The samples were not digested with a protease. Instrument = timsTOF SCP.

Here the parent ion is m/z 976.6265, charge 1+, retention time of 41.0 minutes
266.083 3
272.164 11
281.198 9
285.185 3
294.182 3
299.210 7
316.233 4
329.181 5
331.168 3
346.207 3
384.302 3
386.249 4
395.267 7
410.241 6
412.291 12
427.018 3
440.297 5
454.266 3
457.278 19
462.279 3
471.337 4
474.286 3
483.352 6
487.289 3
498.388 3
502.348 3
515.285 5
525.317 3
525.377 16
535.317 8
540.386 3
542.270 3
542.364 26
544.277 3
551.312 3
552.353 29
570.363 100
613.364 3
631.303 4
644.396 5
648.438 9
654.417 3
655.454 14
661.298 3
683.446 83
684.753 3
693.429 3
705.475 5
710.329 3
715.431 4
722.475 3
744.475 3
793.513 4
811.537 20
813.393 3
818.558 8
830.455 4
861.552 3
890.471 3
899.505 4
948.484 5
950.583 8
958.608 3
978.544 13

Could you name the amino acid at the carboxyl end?
Phenylalanine, i.e. F.

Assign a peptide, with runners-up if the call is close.
SAIGKILKF
Estimated probability: 0.99

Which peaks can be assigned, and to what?
m/z 294.182: y2
m/z 648.438: y5
m/z 705.475: y6
m/z 818.558: y7
m/z 272.164: b3
m/z 329.181: b4
m/z 457.278: b5
m/z 570.363: b6
m/z 683.446: b7
m/z 811.537: b8
m/z 502.348: y4-H2O
m/z 552.353: b6-H2O
m/z 793.513: b8-H2O
m/z 542.364: a6
m/z 655.454: a7
m/z 958.608: p-H2O
m/z 299.210: internal-IGK
m/z 412.291: internal-IGKI